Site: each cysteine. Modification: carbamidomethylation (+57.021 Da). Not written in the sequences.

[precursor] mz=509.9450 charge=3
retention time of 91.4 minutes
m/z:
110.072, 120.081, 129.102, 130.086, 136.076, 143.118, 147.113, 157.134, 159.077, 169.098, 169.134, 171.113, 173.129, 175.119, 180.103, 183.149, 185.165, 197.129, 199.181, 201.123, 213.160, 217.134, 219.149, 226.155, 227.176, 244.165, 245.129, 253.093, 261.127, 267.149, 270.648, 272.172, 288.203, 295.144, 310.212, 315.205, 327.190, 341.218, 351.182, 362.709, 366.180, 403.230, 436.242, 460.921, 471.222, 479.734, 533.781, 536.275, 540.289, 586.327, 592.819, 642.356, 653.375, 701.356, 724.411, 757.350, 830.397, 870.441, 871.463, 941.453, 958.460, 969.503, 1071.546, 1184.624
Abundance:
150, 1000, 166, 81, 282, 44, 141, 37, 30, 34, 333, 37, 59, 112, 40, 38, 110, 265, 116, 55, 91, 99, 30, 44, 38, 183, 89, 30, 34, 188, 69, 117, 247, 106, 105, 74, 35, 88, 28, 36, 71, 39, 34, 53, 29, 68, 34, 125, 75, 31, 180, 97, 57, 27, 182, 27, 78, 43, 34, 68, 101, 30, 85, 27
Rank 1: FPVLLQEDRDAPK, 99%
Mods: none; Monoisotopic mass: 1526.8093 Da; Bonds covered: 11 of 12; Source protein: dolichyl-phosphate beta-glucosyltransferase (algn-5, Q8WSL9); Species: Caenorhabditis elegans; Observed mass: 1526.813 Da; Residues whose order the peaks leave open: R9-D10
Ion assignments: 120.081 [F immonium]; 129.102 [y1-18]; 130.086 [y1-17]; 147.113 [y1]; 217.134 [a2]; 226.155 [y2-18]; 244.165 [y2]; 245.129 [b2]; 310.212 [internal-PVL]; 315.205 [y3]; 351.182 [y6^2+]; 460.921 [y12^3+]; 471.222 [y8-17^2+]; 479.734 [y8^2+]; 536.275 [y9^2+]; 586.327 [y5]; 592.819 [y10^2+]; 642.356 [y11^2+]; 701.356 [y6]; 830.397 [y7]; 958.460 [y8]; 1071.546 [y9]; 1184.624 [y10]

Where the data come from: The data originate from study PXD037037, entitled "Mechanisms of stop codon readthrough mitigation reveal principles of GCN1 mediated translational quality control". Organisms in this study: Caenorhabditis elegans and Homo sapiens. For digestion, trypsin was used. The instrument in this experiment was Q Exactive HF; ions were fragmented by HCD.